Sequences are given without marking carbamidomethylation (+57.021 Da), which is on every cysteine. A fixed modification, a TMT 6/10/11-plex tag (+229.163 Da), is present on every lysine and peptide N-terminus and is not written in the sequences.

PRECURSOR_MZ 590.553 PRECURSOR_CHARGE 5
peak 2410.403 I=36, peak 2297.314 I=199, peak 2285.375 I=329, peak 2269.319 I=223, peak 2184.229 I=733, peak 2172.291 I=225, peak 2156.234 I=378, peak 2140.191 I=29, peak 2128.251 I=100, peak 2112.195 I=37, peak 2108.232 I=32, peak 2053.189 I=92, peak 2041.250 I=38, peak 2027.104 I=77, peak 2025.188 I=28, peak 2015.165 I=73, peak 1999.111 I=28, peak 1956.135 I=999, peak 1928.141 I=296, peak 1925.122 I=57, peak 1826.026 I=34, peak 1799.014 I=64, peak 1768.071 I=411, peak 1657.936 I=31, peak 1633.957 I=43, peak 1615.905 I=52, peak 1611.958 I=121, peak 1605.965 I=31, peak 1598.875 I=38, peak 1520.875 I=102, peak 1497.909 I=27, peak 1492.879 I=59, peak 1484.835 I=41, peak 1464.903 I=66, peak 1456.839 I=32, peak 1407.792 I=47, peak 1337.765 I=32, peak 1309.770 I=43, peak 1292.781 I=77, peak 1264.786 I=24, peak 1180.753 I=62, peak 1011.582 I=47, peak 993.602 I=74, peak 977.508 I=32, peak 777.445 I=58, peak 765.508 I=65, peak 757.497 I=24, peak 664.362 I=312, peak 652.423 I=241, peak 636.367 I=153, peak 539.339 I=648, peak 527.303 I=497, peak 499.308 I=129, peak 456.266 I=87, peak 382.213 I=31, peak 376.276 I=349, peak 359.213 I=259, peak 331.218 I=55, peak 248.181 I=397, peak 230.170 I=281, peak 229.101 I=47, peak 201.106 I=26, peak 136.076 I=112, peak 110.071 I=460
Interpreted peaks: no assignments
Peptide candidates: unknown
Observed mass: 2947.729 Da

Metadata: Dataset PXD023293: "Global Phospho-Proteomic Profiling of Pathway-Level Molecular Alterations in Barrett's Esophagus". The sample originates from Homo sapiens. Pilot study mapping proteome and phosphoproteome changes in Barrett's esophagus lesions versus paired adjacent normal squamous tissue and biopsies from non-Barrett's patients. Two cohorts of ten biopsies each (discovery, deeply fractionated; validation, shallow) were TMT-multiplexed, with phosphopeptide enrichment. Biopsies lysed in 8 M urea, homogenized, reduced/alkylated, trypsin digested, TMT-11plex labelled and pooled; offline reverse-phase fractionation (discovery cohort); TiO2 phosphopeptide enrichment; Easy nLC 1200 nanoflow LC on Q Exactive HF-X, HCD; MaxQuant search. Conditions of this sample: material: esophageal biopsy; multiplexed: Barrett's esophagus, paired adjacent normal and non-Barrett's control biopsies. The peptides come from proteins digested with trypsin. Measured on Q Exactive HF-X. Where isotope peaks gave a fragment's charge, it was converted to its singly charged m/z.